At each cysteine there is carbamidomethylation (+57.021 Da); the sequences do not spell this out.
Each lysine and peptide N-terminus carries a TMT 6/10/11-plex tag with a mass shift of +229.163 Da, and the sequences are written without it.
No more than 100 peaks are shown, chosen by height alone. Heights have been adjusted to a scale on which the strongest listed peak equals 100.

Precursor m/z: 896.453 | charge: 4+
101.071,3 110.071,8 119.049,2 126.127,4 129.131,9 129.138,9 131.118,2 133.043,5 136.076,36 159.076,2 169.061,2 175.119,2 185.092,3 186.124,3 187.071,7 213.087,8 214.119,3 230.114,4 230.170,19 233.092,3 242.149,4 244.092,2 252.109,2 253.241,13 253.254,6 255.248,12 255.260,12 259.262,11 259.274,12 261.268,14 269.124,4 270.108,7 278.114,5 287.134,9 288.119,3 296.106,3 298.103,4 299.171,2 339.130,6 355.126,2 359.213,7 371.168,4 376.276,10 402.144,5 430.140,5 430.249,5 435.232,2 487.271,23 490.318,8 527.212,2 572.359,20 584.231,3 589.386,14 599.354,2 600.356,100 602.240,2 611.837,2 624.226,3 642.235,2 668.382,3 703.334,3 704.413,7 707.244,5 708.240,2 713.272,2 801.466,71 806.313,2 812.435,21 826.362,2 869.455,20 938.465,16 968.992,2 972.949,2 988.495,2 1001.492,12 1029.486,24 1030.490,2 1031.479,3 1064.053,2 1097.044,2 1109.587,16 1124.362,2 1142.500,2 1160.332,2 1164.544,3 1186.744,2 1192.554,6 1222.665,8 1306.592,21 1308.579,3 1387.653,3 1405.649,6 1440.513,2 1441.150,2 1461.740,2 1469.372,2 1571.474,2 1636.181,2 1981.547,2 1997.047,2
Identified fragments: imm. Q (101.071), imm. H (110.071), tag reporter (126.127), tag reporter (129.131), tag reporter (129.138), imm. C(cam) (133.043), imm. Y (136.076), internal-TG (159.076), internal-GE-18 (169.061), internal-PD-28 (185.092), internal-NV-28 (186.124), internal-GE (187.071), internal-PD (213.087), internal-NV (214.119), internal-TGA (230.114), tag ion (230.170), internal-IQ (242.149), internal-GEG (244.092), internal-NH (252.109), internal-PDG (270.108), internal-YN (278.114), internal-GET (288.119), internal-IQG (299.171), b(1) (359.213), y(1) (376.276), internal-PDGC (430.140), b(2) (430.249), b(3) (487.271), y(2) (490.318), y(3)-17 (572.359), y(3) (589.386), b(4) (600.356), y(9)(2+) (611.837), y(10)(2+) (668.382), y(4) (704.413), internal-PDGCYN (707.244), y(5) (801.466), b(6) (812.435), b(7) (869.455), y(17)(2+) (968.992), a(8) (1001.492), b(8) (1029.486), b(8) 13C (1030.490), y(8) (1109.587), b(9) (1192.554), y(9) (1222.665), b(10) (1306.592), b(11)-18 (1387.653), b(11) (1405.649)
Interpretation: EAGLPDGCYNVIQGEGETGALLGNHPDVNK
Confidence in the match: near certain, 99%
Calculated monoisotopic mass: 3581.7826 Da
Bond coverage: 19 of 29
Order taken from the database: P5-D6, I12-Q13, G14-A20, G23-H25

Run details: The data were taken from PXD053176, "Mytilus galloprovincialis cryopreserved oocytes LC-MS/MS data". The sample analysed here came from Mytilus galloprovincialis. Recorded for this sample: material: oocytes; multiplexed conditions: seawater control, DMSO 1.5 M, ethylene glycol 1.5 M, each cryoprotectant with flash freezing or monitored slow freezing; fraction: 3. Proteolysis: trypsin. The instrument was LTQ Orbitrap Elite.